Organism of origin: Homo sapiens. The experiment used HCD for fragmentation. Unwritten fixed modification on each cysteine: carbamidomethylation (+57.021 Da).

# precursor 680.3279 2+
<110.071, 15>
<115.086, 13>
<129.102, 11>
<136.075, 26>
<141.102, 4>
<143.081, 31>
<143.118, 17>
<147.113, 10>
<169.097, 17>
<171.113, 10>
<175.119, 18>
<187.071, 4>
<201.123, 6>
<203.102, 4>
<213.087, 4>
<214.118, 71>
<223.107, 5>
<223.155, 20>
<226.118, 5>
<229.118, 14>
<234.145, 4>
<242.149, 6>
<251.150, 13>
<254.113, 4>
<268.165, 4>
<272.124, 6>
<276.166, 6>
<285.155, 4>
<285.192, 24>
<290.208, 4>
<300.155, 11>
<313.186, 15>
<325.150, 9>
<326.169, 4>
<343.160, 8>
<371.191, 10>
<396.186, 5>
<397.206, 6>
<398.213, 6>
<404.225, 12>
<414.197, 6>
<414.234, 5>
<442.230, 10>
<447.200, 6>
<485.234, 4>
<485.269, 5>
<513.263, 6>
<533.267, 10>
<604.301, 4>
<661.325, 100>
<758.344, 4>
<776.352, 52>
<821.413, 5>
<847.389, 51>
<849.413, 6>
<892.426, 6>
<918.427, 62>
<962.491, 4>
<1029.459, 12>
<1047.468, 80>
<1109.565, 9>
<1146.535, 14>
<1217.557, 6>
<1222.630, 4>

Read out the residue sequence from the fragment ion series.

For precursor m/z 680.3279 and charge 2+: neutral mass 1358.641 Da.

y series, C-terminal residue first, counted from water plus a proton (19.018):
y1 175.119: +156.101 = R
y2 276.166: +101.047 = T
y3 404.225: +128.059 = Q
y4 533.267: +129.042 = E
y5 604.301: +71.034 = A
y6 661.325: +57.024 = G
y7 776.352: +115.027 = a gap consistent with D
y8 847.389: +71.037 = A
y9 918.427: +71.038 = A
y10 1047.468: +129.041 = E
y11 1146.535: +99.067 = V
Step from the final y ion to the whole peptide (MH+): 213.11 = a gap that may be G + R, or N + V (this step gives no order)

b series | from N-terminus | start H+ (1.007):
b2 143.081: +142.074 = a gap consistent with A + A
b3 214.118: +71.037 = A
b4 313.186: +99.068 = V
b5 442.230: +129.044 = E
b6 513.263: +71.033 = A

That gives [gap 142.074]AVEAA[gap 115.027]GAEQTR; these steps do not settle the rest.

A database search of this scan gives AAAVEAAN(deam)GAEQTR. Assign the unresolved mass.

- AA: calculated 142.074, observed 142.074
- N(deam): calculated 115.027, observed 115.027
Calculated mass 1358.643 Da; observed 1358.641 Da.

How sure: 0.99
Matched peaks: 661.325 (y6) | 1047.468 (y10) | 214.118 (b3) | 918.427 (y9) | 776.352 (y7) | 847.389 (y8) | 143.081 (b2) | 285.192 (a4) | 175.119 (y1) | 143.118 (int AV-CO) | 313.186 (b4) | 1146.535 (y11) | 229.118 (int VE) | 115.086 (a2) | 1029.459 (y10-H2O) | 404.225 (y3) | 300.155 (int AVE) | 442.230 (b5) | 171.113 (int AV) | 533.267 (y4) | 371.191 (int AAVE) | 276.166 (y2) | 513.263 (b6) | 201.123 (int VE-CO) | 272.124 (int EAA) | 242.149 (int AAV) | 414.234 (a5) | 485.269 (a6) | 604.301 (y5) | 187.071 (int AN(deam)) | 254.113 (int EAA-H2O) | 758.344 (y7-H2O)